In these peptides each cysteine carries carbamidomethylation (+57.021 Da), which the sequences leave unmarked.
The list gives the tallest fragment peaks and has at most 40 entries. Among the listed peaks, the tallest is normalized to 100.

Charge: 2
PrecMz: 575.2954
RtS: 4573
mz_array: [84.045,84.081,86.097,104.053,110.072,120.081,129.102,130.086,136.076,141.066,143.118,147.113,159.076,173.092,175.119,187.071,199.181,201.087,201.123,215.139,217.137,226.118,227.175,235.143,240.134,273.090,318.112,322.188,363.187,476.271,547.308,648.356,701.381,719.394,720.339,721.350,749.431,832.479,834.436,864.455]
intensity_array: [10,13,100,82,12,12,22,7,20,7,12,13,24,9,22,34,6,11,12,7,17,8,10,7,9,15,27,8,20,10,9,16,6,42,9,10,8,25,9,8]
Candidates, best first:
#1 DAMLATALSEK (secure)
Modifications: none
Formula: C48H84N12O18S
Precursor mass error: +1.3 ppm
Share of listed intensity explained: 68%
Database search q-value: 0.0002
Species: Dicentrarchus labrax
Measured neutral mass: 1148.576 Da
Explained peaks: 147.113 y1+ | 363.187 y3+ | 476.271 y4+ | 547.308 y5+ | 648.356 y6+ | 719.394 y7+ | 832.479 y8+ | 187.071 b2+ | 318.112 b3+ | 129.102 y1-H2O+ | 130.086 y1-NH3+ | 701.381 y7-H2O+ | 159.076 a2+ | 173.092 int AT | 201.123 int LS | 84.045 immonium E-H2O | 84.081 immonium K-NH3 | 86.097 immonium L/I | 104.053 immonium M

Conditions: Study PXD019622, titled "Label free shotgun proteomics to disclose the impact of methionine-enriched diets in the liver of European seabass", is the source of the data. Sample source (organism): Dicentrarchus labrax. Digestion was done with trypsin. Recorded on Q Exactive.